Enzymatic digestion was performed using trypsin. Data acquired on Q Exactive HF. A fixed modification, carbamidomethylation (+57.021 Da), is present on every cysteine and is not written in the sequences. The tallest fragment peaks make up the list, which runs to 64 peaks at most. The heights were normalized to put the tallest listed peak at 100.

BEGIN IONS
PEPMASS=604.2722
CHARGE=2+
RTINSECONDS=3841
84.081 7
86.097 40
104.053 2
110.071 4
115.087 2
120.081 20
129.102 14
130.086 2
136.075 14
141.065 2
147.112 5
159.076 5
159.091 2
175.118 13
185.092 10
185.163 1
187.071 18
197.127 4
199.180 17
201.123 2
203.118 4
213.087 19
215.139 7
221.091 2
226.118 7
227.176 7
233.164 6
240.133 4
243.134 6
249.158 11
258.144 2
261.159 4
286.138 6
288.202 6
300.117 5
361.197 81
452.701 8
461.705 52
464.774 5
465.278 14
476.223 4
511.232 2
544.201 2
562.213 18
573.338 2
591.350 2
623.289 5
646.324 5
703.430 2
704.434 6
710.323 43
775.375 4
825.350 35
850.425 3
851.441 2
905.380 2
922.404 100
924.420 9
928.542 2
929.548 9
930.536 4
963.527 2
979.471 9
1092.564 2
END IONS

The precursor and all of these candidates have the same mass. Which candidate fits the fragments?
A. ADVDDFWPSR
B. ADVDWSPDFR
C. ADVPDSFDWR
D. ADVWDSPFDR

(C)

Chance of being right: 0.99
Matched peaks:
922.40: y7
361.20: y2
461.71: y7²⁺
710.32: y5
825.35: y6
120.08: imm(F)
213.09: int(PD)
187.07: b2
562.21: int(PDSFD)
175.12: y1
185.09: int(PD-CO)
452.70: y7-H2O²⁺
286.14: b3
300.12: int(PDS)
159.08: a2
623.29: y4
197.13: int(VP)
476.22: y3
258.14: a3
905.38: y7-NH3
159.09: imm(W)